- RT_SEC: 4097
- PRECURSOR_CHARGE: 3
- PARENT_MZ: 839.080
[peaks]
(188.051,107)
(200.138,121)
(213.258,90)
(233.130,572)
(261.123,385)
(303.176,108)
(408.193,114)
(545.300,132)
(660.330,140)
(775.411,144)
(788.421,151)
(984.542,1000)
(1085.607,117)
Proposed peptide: KAPYFEGM(ox)TM(ox)ELTPVKDIEGAR
Probability correct: 0.90
Other contenders: none in contention
Modified residues: oxidation on M8 and oxidation on M10
Elemental formula: C110H175N27O36S2
Intensity explained: 86%
Bond coverage: 6 of 21
Order not shown by the fragments: K1-A2, P3-T13, P14-V15, I18-E19, G20-R22
Annotation:
y9+ 984.542
int(PY-CO) 233.130
int(PY) 261.123
y7+ 788.421
y6+ 660.330
y5+ 545.300
b2+ 200.138
int(PYF) 408.193
y3+ 303.176

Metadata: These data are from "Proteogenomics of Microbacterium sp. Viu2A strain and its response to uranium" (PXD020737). The biological material was derived from Microbacterium sp. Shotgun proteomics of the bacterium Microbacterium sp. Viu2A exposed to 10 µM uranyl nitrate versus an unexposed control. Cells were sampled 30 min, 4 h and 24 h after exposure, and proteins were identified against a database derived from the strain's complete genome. Sample conditions: strain: Viu2A. The sample was digested using trypsin. For these measurements the instrument was Q Exactive HF.